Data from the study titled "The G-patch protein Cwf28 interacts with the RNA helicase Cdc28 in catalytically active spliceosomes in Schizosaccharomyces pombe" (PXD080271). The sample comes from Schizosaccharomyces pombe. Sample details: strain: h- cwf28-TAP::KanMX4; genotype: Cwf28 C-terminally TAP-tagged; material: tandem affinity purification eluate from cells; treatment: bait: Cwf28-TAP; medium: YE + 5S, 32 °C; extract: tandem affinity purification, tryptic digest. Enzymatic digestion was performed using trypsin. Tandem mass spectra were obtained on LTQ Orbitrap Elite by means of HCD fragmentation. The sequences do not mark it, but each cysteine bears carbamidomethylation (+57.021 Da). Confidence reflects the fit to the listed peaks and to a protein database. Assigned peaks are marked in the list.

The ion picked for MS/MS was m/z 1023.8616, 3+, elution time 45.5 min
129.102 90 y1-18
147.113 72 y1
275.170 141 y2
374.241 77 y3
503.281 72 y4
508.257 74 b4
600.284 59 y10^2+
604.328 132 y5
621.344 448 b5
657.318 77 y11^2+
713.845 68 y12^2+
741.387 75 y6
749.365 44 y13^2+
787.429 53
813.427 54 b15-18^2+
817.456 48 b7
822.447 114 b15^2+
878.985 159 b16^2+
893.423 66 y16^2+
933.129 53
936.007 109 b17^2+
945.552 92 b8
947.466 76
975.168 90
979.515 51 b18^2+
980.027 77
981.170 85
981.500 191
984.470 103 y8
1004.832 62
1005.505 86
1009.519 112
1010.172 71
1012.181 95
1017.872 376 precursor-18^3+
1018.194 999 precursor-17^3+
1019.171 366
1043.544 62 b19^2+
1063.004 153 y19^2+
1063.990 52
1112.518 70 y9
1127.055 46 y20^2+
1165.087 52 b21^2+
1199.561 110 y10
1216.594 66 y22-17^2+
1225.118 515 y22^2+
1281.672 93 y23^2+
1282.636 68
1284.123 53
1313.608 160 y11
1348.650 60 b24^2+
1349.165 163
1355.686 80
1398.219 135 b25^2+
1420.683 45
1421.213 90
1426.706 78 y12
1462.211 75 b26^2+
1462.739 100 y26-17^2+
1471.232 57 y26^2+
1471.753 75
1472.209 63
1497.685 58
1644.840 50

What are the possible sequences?
KTMFLPVKPLESNSALNSQNEHTEVQK
Estimated probability: 0.99

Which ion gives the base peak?
That's precursor-17^3+ at m/z 1018.194, in other words the whole peptide after loss of ammonia.